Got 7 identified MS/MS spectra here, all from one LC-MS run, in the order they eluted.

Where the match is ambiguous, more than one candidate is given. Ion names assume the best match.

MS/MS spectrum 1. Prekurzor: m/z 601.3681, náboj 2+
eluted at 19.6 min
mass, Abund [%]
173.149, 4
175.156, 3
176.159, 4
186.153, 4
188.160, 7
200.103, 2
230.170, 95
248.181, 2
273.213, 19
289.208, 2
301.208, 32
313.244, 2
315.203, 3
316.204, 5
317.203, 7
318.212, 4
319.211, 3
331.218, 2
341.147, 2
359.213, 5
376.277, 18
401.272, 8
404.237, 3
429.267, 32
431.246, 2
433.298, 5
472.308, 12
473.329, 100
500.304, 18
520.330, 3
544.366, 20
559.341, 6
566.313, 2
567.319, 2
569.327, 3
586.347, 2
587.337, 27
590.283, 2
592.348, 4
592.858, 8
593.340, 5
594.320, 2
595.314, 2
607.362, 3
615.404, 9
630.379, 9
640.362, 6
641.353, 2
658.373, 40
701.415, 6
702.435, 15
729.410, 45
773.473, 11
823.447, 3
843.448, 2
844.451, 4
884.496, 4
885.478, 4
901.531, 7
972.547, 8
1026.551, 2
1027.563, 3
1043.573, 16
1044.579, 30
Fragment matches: 473.329: y2 | 230.170: intact tag | 729.410: b6 | 658.373: b5 | 301.208: b1 | 429.267: b2 | 587.337: b4 | 544.366: y3 | 273.213: a1 | 500.304: b3 | 376.277: y1 | 702.435: y5 | 472.308: a3 | 773.473: y6 | 615.404: y4 | 630.379: a5 | 401.272: a2 | 592.858: prec-NH3²⁺ | 901.531: y7 | 701.415: a6 | 640.362: b5-H2O | 559.341: a4 | 569.327: b4-H2O | 200.103: int QA | 641.353: b5-NH3
Interpretation: (tmt)-AQASAAPK(tmt) - 99%

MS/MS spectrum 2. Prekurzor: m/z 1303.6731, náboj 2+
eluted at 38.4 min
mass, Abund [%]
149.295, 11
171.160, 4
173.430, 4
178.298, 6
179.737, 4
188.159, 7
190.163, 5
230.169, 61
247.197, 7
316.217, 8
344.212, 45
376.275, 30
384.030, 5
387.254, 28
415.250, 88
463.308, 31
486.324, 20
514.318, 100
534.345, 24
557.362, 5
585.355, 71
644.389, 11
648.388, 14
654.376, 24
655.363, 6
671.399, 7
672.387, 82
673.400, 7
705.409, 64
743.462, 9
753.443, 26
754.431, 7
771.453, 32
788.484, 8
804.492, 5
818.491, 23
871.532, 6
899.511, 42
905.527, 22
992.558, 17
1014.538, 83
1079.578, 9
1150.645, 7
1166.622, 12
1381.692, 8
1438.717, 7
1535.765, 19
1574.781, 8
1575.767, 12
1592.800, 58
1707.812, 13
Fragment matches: 514.318: b3 | 415.250: b2 | 1014.538: b8 | 672.387: b5 | 585.355: b4 | 705.409: y5 | 230.169: intact tag | 1592.800: y16 | 344.212: b1 | 899.511: b7 | 771.453: b6 | 463.308: y2 | 376.275: y1 | 387.254: a2 | 753.443: b6-H2O | 534.345: y3 | 654.376: b5-H2O | 818.491: y6 | 905.527: y7 | 486.324: a3 | 1535.765: y15 | 992.558: y8 | 648.388: y4 | 1707.812: y17 | 1166.622: y10 | 1575.767: y16-NH3 | 644.389: a5 | 1079.578: y9 | 743.462: a6 | 316.217: a1 | 1574.781: y16-H2O | 1381.692: y13 | 754.431: b6-NH3 | 1438.717: y14 | 655.363: b5-NH3 | 557.362: a4
Interpretation: (tmt)-NAVASVQN(deam)GPGGGTSSSSIGNASK(tmt) - 90%

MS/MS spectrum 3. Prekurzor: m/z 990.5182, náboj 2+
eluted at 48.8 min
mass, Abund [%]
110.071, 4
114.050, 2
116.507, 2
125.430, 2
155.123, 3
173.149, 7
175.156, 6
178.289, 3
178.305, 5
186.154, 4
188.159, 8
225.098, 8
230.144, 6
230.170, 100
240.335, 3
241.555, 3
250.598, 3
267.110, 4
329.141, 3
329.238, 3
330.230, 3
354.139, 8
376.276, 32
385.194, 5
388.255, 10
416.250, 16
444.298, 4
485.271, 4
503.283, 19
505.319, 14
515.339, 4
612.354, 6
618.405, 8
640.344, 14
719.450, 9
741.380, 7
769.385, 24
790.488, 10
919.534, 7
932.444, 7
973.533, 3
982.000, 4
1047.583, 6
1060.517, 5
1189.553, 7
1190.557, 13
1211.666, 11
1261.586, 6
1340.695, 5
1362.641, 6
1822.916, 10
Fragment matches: 230.170: intact tag | 376.276: y1 | 769.385: b4 | 503.283: b2 | 416.250: b1 | 640.344: b3 | 505.319: y2 | 1190.557: b7 isotope | 388.255: a1 | 790.488: y5 | 719.450: y4 | 618.405: y3 | 225.098: int SH | 354.139: int SHE | 932.444: b5 | 919.534: y6 | 1189.553: b7 | 612.354: a3 | 1047.583: y7 | 1060.517: b6 | 485.271: b2-H2O | 110.071: imm H | 267.110: int HE
Interpretation: (tmt)-WSHEYQEATIEK(tmt) picked at isotope +1 - 99%

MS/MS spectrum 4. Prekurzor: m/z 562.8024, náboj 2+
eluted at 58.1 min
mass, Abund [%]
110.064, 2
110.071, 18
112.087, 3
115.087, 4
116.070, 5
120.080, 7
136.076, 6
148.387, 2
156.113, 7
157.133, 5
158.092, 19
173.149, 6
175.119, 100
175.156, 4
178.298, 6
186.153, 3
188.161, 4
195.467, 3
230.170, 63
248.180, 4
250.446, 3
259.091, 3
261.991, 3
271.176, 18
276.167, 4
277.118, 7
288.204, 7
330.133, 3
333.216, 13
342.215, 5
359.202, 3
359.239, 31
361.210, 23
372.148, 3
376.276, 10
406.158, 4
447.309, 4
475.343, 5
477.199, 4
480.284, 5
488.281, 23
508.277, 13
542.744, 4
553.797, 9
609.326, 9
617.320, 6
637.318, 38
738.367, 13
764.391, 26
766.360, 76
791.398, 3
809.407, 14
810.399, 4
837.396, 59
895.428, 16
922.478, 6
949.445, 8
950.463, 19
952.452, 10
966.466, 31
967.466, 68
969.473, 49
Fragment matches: 175.119: y1 | 766.360: b4 | 230.170: intact tag | 837.396: b5 | 637.318: b3 | 359.239: y3 | 764.391: y6 | 361.210: b1 | 488.281: y4 | 158.092: y1-NH3 | 271.176: y2-NH3 | 809.407: a5 | 738.367: a4 | 333.216: a1 | 508.277: b2 | 609.326: a3 | 553.797: prec-H2O²⁺ | 120.080: imm F | 288.204: y2 | 277.118: int FE | 617.320: y5 | 342.215: y3-NH3 | 480.284: a2 | 477.199: int FEEA | 406.158: int FEE | 259.091: int EE | 112.087: imm R-NH3
Interpretation: (tmt)-MFEEALR - 99%

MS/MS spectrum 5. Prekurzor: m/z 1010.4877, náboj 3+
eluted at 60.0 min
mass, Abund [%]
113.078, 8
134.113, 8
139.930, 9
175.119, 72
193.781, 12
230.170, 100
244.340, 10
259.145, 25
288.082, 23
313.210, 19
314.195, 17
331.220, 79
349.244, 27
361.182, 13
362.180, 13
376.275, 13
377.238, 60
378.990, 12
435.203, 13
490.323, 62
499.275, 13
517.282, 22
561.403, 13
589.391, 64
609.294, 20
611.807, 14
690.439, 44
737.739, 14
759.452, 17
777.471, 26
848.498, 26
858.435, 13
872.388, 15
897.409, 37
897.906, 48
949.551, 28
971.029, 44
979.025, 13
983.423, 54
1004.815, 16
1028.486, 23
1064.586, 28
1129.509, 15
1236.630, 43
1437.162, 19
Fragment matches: 230.170: intact tag | 331.220: y2 | 175.119: y1 | 589.391: b3 | 490.323: b2 | 377.238: b1 | 983.423: y18²⁺ | 897.906: y16²⁺ isotope | 690.439: b4 | 1236.630: b10 | 897.409: y16²⁺ | 949.551: b7 | 1064.586: b8 | 349.244: a1 | 848.498: b6 | 777.471: b5 | 259.145: y4²⁺ | 288.082: int N(deam)GD | 1028.486: y9-NH3 | 517.282: y4 | 609.294: y11²⁺ | 313.210: y2-H2O | 314.195: y2-NH3 | 759.452: b5-H2O | 1004.815: prec-NH3³⁺ | 1129.509: y10-NH3 | 872.388: y7-NH3 | 499.275: y4-H2O | 561.403: a3
Interpretation: (tmt)-FLVTSATN(deam)GDISC(cam)SEATGVQEDADRR - 85%

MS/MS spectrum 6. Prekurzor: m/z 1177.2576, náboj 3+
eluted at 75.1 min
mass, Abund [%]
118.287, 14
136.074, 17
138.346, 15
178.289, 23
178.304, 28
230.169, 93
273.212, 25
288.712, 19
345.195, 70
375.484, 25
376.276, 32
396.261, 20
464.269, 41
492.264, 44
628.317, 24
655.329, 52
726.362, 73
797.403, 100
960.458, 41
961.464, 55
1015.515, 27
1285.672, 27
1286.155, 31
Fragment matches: 797.403: b5 | 230.169: intact tag | 726.362: b4 | 345.195: b1 | 961.464: b6 isotope | 655.329: b3 | 492.264: b2 | 464.269: a2 | 960.458: b6 | 376.276: y1 | 1015.515: y16²⁺ | 136.074: imm Y
Interpretation: (tmt)-DFYAAYPLTEVPNGSNEDRGEVLEQEK(tmt) picked at isotope +1 - 90%

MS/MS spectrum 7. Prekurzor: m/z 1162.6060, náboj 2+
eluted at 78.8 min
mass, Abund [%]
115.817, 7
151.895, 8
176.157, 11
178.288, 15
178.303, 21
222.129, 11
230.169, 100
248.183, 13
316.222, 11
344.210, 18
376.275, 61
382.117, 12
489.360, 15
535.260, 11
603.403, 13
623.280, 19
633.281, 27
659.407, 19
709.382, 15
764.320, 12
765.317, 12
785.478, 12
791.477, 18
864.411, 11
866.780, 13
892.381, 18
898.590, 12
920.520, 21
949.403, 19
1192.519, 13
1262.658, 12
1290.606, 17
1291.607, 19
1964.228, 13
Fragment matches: 230.169: intact tag | 376.275: y1 | 633.281: b3 | 920.520: y6 | 949.403: b6 | 1291.607: b9 isotope | 892.381: b5 | 791.477: y5 | 344.210: b1 | 1290.606: b9 | 489.360: y2 | 603.403: y3 | 765.317: b4 isotope | 764.320: b4 | 316.222: a1
Interpretation: (tmt)-NEC(cam)MQGLEVIESTNLK(tmt) picked at isotope +1 - 99%

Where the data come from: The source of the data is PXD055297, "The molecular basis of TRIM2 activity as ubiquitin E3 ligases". Organisms in this study: Homo sapiens and Mus musculus. Recorded for this sample: method: TMT isobaric labelling, high pH reversed-phase fractionation, nanoLC-MS/MS DDA; fraction: fraction 10. Proteins were subjected to digestion with trypsin. Acquired with HCD fragmentation.